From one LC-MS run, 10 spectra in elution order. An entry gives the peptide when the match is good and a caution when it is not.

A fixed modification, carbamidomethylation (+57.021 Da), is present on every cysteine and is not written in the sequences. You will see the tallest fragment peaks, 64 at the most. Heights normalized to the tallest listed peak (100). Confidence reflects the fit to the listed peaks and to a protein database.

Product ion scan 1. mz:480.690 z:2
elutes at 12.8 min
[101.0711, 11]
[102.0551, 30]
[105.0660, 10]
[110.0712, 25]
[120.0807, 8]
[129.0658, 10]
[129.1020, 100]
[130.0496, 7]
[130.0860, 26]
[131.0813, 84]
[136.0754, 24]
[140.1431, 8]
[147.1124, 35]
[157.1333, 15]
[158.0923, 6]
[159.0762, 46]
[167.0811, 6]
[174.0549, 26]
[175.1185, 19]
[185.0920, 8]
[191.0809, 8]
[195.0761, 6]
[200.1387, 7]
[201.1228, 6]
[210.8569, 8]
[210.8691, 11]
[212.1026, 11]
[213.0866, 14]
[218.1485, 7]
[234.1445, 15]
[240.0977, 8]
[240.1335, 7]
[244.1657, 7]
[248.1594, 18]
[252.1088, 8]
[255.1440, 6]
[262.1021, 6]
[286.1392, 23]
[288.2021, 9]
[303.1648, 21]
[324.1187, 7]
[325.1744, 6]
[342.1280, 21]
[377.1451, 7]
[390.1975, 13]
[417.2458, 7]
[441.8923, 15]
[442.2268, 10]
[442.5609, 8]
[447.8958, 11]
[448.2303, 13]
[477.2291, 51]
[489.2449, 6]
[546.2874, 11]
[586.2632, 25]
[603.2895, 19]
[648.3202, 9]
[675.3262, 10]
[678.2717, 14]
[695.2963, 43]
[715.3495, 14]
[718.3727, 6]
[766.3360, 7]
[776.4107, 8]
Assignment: unassigned

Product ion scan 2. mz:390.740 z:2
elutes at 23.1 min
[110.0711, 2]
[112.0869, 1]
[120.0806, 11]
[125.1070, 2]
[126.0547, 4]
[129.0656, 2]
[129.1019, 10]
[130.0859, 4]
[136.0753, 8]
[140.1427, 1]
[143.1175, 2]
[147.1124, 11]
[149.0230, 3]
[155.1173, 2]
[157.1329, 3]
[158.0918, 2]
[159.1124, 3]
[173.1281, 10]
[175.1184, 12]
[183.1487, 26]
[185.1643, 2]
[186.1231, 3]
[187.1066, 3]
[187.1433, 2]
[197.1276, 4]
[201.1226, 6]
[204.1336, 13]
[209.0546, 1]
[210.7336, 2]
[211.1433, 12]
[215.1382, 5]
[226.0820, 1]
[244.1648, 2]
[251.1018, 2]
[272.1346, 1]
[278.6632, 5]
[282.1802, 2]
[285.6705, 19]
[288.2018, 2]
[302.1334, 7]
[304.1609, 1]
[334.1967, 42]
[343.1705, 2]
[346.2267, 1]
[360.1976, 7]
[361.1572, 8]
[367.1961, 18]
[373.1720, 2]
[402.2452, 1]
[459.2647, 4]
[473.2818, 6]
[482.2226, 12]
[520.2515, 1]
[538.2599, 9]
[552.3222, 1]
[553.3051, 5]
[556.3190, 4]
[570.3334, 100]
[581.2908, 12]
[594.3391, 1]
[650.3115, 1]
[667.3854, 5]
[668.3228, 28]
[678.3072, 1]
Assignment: LPAPGIGR - 0.50
Annotated peaks: immonium R-17 at 112.0869 | y1-17 at 158.0918 | y1 at 175.1184 | a2 at 183.1487 | b2 at 211.1433 | b3 at 282.1802 | y6^2 at 285.6705 | y7^2 at 334.1967 | y4 at 402.2452 | y6-17 at 553.3051 | y6 at 570.3334 | y7 at 667.3854

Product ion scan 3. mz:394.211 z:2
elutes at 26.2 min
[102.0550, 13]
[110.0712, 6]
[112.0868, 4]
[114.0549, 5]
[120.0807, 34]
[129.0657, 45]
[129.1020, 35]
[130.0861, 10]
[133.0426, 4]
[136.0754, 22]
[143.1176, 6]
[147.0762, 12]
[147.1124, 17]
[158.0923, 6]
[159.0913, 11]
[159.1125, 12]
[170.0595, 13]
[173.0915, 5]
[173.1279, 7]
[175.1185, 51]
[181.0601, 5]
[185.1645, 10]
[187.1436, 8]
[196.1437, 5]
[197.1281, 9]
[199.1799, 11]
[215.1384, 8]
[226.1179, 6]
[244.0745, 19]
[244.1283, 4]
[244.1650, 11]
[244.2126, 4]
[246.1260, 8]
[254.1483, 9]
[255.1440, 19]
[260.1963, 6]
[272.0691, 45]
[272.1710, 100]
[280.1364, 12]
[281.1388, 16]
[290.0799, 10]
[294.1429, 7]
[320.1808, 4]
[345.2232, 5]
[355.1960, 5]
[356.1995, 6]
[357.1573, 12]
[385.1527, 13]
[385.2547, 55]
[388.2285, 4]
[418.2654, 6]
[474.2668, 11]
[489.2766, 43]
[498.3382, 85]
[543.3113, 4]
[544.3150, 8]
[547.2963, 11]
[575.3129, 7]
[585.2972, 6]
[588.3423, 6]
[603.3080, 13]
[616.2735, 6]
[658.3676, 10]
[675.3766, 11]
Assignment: none found

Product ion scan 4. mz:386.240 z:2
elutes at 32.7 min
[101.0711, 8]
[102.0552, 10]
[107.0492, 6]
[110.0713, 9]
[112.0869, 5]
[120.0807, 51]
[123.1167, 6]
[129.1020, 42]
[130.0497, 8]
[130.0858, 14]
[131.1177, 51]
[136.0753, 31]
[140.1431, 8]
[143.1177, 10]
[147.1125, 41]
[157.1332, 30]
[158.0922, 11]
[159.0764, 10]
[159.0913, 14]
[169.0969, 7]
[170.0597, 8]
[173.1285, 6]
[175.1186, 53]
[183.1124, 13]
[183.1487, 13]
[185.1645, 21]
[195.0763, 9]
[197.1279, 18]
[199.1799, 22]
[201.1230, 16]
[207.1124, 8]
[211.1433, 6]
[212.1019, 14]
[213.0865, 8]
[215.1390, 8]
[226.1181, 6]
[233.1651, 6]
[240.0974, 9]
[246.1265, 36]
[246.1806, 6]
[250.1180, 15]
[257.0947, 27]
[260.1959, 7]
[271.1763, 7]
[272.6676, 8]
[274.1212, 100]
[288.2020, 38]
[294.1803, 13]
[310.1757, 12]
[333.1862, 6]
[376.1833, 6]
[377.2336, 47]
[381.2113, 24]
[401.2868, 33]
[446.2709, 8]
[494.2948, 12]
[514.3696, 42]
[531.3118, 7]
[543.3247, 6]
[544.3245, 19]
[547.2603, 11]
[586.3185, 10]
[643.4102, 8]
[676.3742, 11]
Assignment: GAELLLR - 0.85
Annotated peaks: a2 at 101.0711 | immonium E at 102.0552 | immonium R-17 at 112.0869 | y1-17 at 158.0922 | y1 at 175.1186 | b3-18 at 240.0974 | y2-17 at 271.1763 | y2 at 288.2020 | p-18^2 at 377.2336 | y3 at 401.2868 | y4 at 514.3696 | y5 at 643.4102

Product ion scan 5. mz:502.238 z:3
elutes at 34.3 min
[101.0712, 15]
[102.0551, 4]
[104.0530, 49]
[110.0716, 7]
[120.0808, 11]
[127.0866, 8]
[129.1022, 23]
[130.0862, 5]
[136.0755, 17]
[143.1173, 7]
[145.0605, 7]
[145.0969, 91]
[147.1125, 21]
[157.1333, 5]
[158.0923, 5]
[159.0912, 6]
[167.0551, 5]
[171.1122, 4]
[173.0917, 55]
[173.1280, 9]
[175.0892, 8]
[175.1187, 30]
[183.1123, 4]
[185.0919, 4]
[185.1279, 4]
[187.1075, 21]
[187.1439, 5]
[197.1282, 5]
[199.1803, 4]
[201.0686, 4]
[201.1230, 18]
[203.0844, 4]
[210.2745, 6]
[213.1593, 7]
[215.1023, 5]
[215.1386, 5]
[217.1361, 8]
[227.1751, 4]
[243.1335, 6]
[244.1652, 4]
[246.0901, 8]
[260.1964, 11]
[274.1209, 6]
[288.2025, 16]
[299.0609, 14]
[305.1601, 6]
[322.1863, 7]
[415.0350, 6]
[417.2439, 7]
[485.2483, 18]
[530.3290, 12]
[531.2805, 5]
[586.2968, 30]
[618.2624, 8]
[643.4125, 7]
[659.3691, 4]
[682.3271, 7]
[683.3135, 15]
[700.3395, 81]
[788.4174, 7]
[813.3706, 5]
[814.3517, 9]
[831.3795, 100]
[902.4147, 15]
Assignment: unassigned

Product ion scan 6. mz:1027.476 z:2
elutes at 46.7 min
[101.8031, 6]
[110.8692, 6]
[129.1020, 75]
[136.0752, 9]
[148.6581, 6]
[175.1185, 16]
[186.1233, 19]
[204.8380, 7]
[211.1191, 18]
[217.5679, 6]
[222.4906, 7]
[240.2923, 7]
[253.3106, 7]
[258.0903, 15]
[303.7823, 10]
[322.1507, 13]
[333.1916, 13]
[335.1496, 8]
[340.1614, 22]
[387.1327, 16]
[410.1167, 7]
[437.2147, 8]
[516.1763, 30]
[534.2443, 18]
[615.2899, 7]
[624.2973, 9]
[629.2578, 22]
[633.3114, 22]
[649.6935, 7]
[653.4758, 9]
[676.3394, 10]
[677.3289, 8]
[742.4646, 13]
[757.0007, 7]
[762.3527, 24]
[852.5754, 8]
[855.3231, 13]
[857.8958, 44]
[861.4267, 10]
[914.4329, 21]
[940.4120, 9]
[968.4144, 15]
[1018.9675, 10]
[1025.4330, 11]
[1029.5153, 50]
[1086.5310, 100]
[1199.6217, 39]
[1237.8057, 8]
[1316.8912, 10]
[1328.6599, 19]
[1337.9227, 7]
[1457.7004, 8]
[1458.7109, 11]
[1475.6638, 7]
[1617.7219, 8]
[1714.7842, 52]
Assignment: not identified

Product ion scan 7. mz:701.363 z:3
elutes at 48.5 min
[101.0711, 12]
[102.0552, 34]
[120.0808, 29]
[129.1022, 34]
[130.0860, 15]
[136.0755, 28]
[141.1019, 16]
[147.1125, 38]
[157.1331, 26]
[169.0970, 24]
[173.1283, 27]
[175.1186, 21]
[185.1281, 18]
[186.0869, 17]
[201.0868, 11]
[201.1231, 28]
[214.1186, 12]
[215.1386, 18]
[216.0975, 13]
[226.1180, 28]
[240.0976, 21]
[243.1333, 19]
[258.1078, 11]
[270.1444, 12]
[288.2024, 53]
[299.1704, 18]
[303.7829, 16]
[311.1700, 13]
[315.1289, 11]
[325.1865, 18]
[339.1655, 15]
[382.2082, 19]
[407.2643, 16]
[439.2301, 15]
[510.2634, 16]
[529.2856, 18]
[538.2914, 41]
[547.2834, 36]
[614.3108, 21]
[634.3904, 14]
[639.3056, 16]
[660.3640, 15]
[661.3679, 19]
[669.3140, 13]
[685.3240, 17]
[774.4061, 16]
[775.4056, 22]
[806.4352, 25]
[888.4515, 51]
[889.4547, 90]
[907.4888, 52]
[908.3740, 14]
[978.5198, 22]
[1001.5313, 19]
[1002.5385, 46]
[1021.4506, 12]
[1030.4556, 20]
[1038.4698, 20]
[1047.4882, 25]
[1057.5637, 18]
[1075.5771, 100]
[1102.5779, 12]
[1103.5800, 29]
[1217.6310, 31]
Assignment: no reliable match

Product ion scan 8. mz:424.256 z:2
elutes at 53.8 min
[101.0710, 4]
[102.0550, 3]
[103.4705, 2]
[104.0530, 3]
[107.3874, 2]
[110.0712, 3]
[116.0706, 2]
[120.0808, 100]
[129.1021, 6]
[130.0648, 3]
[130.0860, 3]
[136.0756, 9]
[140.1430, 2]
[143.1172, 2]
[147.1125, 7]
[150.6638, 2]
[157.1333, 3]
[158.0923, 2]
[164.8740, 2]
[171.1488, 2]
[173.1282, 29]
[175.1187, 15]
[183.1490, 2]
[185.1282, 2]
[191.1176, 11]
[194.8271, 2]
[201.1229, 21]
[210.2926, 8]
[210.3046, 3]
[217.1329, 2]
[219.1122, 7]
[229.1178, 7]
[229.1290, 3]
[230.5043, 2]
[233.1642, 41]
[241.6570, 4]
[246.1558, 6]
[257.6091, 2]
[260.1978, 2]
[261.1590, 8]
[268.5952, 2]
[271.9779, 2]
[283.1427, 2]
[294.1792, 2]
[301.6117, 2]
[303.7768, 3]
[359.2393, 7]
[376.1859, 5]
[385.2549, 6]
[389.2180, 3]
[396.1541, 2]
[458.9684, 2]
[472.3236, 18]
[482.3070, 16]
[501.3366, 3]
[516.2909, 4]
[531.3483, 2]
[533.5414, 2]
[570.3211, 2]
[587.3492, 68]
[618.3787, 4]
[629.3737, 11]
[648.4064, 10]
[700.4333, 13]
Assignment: FLDILAR - 0.95
Annotated peaks: immonium F at 120.0808 | internal-LA-28 at 157.1333 | y1-17 at 158.0923 | y1 at 175.1187 | internal-LA at 185.1282 | internal-LD-28 at 201.1229 | internal-LD at 229.1178 | y2-17 at 229.1290 | a2 at 233.1642 | y2 at 246.1558 | b2 at 261.1590 | y5^2 at 294.1792 | y3 at 359.2393 | b3 at 376.1859 | y4 at 472.3236 | y5-17 at 570.3211 | y5 at 587.3492 | y6 at 700.4333

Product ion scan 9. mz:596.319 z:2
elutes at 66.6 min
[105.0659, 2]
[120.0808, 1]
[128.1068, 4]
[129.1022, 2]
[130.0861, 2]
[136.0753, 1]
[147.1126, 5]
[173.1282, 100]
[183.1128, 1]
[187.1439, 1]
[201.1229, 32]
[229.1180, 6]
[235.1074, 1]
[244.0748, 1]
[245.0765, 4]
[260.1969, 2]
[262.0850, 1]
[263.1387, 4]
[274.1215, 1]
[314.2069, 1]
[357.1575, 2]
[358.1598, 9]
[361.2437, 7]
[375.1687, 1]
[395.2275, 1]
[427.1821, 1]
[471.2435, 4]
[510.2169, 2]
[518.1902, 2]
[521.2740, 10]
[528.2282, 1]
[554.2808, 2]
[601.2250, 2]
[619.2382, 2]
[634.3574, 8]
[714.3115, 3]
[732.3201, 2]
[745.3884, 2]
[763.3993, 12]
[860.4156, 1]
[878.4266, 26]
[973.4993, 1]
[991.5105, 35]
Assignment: LSLDELQAFR - 0.80
Annotated peaks: immonium F at 120.0808 | a2 at 173.1282 | b2-18 at 183.1128 | b2 at 201.1229 | internal-LD at 229.1180 | b3 at 314.2069 | internal-LDE at 358.1598 | y4 at 521.2740 | y5 at 634.3574 | y6-18 at 745.3884 | y6 at 763.3993 | y7-18 at 860.4156 | y7 at 878.4266 | y8-18 at 973.4993 | y8 at 991.5105

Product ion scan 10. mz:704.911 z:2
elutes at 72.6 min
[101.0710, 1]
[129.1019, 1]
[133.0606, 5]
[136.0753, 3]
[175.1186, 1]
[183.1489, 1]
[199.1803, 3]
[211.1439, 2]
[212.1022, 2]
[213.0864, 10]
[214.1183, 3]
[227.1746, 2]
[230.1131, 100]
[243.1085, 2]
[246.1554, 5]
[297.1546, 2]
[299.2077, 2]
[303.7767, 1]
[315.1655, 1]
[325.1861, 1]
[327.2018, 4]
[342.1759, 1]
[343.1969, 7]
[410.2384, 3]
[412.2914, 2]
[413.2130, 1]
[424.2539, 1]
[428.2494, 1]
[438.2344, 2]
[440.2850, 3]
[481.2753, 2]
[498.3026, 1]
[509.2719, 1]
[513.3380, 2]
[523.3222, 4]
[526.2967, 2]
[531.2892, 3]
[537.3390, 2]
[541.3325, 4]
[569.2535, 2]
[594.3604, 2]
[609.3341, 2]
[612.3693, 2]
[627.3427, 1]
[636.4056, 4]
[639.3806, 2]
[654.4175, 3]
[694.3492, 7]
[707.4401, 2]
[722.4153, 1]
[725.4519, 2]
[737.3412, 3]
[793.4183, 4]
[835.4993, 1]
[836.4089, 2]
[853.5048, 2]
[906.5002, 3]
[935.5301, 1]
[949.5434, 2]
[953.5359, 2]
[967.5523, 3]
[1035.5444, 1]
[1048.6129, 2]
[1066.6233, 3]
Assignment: no confident match

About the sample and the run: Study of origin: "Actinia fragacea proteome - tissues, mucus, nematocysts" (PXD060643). This sample is of Actinia fragacea origin. Sample conditions: material: nematocysts; extract: SDT buffer protein extract, trypsin digest. Proteins were digested with trypsin. Spectra from Q Exactive HF.